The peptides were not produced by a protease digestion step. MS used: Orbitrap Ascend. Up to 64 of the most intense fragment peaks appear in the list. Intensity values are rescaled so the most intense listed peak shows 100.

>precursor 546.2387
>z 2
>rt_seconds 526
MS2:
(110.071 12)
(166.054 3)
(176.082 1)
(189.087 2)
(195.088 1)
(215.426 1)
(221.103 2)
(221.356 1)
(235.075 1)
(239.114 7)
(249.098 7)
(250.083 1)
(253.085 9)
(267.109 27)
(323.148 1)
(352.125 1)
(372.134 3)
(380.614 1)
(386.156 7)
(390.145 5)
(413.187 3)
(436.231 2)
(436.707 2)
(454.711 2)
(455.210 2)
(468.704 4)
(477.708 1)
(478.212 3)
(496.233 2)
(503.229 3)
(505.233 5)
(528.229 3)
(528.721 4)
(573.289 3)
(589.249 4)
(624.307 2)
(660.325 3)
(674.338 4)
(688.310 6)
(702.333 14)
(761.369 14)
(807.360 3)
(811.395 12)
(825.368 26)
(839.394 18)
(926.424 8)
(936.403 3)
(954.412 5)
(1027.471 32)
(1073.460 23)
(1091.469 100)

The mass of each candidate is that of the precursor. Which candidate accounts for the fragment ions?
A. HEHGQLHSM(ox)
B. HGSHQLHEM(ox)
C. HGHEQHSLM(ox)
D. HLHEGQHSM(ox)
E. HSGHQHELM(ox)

Best fit: A
How many b and y ions does each candidate match? 14 for A, 6 for B, 7 for C, 8 for D and 4 for E.

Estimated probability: 99%
Explained peaks: {"166.054": "y1", "253.085": "y2", "390.145": "y3", "503.229": "y4", "688.310": "y6", "825.368": "y7", "413.187": "y7++", "954.412": "y8", "477.708": "y8++", "267.109": "b2", "589.249": "b5", "702.333": "b6", "839.394": "b7", "926.424": "b8", "189.087": "y2-CH4SO", "235.075": "y2-H2O", "372.134": "y3-H2O", "624.307": "y6-CH4SO", "761.369": "y7-CH4SO", "807.360": "y7-H2O", "936.403": "y8-H2O", "468.704": "y8-H2O++", "249.098": "b2-H2O", "386.156": "b3-H2O", "454.711": "b8-H2O++", "239.114": "a2", "674.338": "a6", "811.395": "a7", "1091.469": "p", "195.088": "internal HG", "323.148": "internal HGQ", "436.231": "internal HGQL", "110.071": "imm(H)"}